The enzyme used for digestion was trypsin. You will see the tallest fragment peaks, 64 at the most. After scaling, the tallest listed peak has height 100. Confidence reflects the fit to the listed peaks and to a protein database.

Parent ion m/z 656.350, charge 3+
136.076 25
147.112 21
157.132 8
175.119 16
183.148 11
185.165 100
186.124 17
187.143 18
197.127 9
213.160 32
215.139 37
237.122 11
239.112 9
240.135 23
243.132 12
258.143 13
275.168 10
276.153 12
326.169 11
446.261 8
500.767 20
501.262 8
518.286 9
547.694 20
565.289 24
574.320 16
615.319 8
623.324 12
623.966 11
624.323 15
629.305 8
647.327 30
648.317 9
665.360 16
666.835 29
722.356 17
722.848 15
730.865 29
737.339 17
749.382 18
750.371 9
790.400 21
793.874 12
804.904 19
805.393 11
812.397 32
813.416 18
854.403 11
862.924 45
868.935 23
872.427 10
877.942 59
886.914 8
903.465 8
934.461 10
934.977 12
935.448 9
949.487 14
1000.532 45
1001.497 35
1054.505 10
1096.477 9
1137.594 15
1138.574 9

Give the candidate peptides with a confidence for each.
- VIEQMTKHPLTDQGIEK 99%

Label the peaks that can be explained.
147.112: y(1), 276.153: y(2), 446.261: y(4), 574.320: y(5), 790.400: y(7), 903.465: y(8), 1000.532: y(9), 500.767: y(9)²⁺, 1137.594: y(10), 749.382: y(13)²⁺, 813.416: y(14)²⁺, 877.942: y(15)²⁺, 623.324: y(16)³⁺, 213.160: b(2), 258.143: y(2)-H2O, 804.904: y(14)-NH3²⁺, 868.935: y(15)-H2O²⁺, 949.487: b(8)-H2O, 185.165: a(2)